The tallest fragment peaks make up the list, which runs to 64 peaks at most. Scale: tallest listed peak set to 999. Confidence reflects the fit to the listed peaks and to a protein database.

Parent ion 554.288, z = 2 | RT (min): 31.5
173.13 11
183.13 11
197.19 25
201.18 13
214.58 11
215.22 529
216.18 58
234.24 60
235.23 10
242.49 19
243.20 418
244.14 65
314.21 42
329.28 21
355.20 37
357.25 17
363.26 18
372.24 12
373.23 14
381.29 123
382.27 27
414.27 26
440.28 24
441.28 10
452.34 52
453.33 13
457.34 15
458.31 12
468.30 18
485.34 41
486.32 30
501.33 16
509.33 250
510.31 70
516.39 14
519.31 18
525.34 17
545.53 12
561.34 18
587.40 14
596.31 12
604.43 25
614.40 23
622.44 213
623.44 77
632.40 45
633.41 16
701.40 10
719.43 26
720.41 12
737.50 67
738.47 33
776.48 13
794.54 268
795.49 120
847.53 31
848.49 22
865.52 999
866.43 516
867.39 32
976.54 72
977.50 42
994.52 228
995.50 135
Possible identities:
* LEAGDIGAFSK 0.99
Modifications: none; Formula: C49H78N12O17; Theoretical neutral mass: 1106.5608 Da; Bonds covered: 9 of 10; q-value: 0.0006; Precursor neutral mass: 1106.561 Da
Peaks accounted for:
215.22  a2
234.24  y2
243.20  b2
314.21  b3
381.29  y3
382.27  y3 13C
452.34  y4
453.33  y4 13C
486.32  b5
509.33  y5
510.31  y5 13C
604.43  y6-H2O
622.44  y6
623.44  y6 13C
719.43  y7-H2O
737.50  y7
738.47  y7 13C
794.54  y8
795.49  y8 13C
847.53  y9-H2O
865.52  y9
866.43  y9 13C
976.54  y10-H2O
994.52  y10
995.50  y10 13C

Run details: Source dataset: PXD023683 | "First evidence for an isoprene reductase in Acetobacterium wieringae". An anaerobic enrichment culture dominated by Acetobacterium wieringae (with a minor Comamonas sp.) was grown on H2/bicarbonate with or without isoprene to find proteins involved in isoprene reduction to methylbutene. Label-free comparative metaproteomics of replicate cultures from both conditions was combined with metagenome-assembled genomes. Recorded for this sample: organism: enrichment culture (Acetobacterium wieringae and Comamonas sp.); material: cells; medium: H2/bicarbonate minimal medium; treatment: isoprene; time: 10 days. The enzyme used for digestion was trypsin. The fragmentation method was HCD, and the measurements were made on Orbitrap Fusion Lumos. Low-resolution MS/MS; allow 0.5 m/z on fragment masses.